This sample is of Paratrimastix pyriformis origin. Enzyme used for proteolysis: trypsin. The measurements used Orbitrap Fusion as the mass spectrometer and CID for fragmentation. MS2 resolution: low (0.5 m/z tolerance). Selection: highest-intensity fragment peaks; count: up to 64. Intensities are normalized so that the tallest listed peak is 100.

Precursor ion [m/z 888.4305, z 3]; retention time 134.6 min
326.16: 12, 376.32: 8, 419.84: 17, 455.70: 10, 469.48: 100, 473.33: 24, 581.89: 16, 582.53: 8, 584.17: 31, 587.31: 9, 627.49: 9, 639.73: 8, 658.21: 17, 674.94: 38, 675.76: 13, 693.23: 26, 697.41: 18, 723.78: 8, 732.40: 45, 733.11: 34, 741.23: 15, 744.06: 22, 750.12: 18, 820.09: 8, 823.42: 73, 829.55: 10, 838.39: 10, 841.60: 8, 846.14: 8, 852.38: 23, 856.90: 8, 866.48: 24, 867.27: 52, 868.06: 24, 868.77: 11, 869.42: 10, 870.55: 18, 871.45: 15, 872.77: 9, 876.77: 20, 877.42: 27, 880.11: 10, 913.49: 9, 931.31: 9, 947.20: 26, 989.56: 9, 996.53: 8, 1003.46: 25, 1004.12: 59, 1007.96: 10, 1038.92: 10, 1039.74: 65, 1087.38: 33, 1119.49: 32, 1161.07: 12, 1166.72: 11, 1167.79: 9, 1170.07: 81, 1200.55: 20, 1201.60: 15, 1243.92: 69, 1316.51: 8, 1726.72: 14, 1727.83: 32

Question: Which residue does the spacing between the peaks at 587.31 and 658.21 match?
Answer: The gap is 70.90, which matches alanine (A), residue mass 71.04.

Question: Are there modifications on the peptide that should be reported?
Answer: Yes, this peptide carries a TMT 6/10/11-plex tag on the N-terminus, carbamidomethylation on C15, carbamidomethylation on C18 and carbamidomethylation on C21.

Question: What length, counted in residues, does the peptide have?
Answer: The peptide has 21 residues.

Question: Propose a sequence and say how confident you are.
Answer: [TMT6plex]-RGVAPQVPQWDPTAC[Carbamidomethyl]IAC[Carbamidomethyl]TFC[Carbamidomethyl]
Assignment confidence: 99%
Not ruled out: none found

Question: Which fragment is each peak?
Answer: y2 = 326.16 | b6++ = 419.84 | b7++ = 469.48 | b9++ = 581.89 | y4 = 587.31 | y5 = 658.21 | b10++ = 674.94 | b11++ = 732.40 | b6 = 838.39 | b14++ = 867.27 | y7 = 931.31 | b15++ = 947.20 | b16++ = 1003.46 | b17++ = 1038.92 | b18++ = 1119.49 | b19-NH3++ or b19-H2O++ = 1161.07 | b19++ = 1170.07 | y10 = 1200.55 | y10 13C = 1201.60 | y14 = 1726.72

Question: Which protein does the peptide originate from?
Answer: Pyruvate:ferredoxin oxidoreductase (PAPYR_12211, A0ABQ8U3W5), residues 1393 to 1413.